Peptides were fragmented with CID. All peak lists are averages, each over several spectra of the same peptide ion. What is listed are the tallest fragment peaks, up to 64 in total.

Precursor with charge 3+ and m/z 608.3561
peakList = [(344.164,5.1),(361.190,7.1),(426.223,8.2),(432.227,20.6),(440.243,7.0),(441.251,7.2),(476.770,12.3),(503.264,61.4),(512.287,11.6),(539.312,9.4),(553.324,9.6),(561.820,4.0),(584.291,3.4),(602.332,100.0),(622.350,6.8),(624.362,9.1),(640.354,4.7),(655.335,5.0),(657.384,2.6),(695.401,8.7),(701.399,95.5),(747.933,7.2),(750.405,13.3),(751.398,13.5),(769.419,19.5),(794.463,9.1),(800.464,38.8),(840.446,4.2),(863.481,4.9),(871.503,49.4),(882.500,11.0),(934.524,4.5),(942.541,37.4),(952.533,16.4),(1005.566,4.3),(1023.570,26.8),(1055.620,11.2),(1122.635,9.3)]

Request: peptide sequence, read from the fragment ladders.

In neutral form, the 3+ precursor at m/z 608.3561 has a mass of 1822.046 Da.

y-ion series, C-terminus onward, starting at 19.018 (water plus a proton):
y2 361.190: +342.172 = a mass that would fit R + W
y3 432.227: +71.037 = A
y4 503.264: +71.037 = A
y5 602.332: +99.068 = V
y6 701.399: +99.067 = V
y7 800.464: +99.065 = V
y8 871.503: +71.039 = A
y9 942.541: +71.038 = A
y10 1055.620: +113.079 = L/I
End of the y ladder to MH+: 767.43 = a gap, left open

The b ladder begins at 1.007 (a proton) and is read from the N-terminus:
b? 426.223: +425.216 = a gap, left open
b? 539.312: +113.089 = L/I
b? 640.354: +101.042 = T
b? 952.533: +312.179 = a gap, left open
b? 1023.570: +71.037 = A
b? 1122.635: +99.065 = V

Across the two ladders, b 640.354 to the complement of y 1055.620: 128.09 = Q

Sequence with mass gaps: <425.216>LTQLAAVVVAA<342.172>. Any L could be I.

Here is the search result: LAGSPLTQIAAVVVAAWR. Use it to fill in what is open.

The gap of 425.216 is LAGSP, calculated 425.227.
The gap of 342.172 is WR, calculated 342.180.
Peptide mass: 1822.047 Da (calculated).

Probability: 99%
Peak labels: 344.16 (y2-NH3), 361.19 (y2), 426.22 (b5), 432.23 (y3), 440.24 (internal PLTQ), 503.26 (y4), 539.31 (b6), 553.32 (internal PLTQI), 602.33 (y5), 622.35 (b7-H2O), 624.36 (internal PLTQIA), 640.35 (b7), 701.40 (y6), 747.93 (y14^2+), 750.41 (b8-H2O), 800.46 (y7), 863.48 (b9-H2O), 871.50 (y8), 934.52 (b10-H2O), 942.54 (y9), 952.53 (b10), 1005.57 (b11-H2O), 1023.57 (b11), 1055.62 (y10), 1122.64 (b12)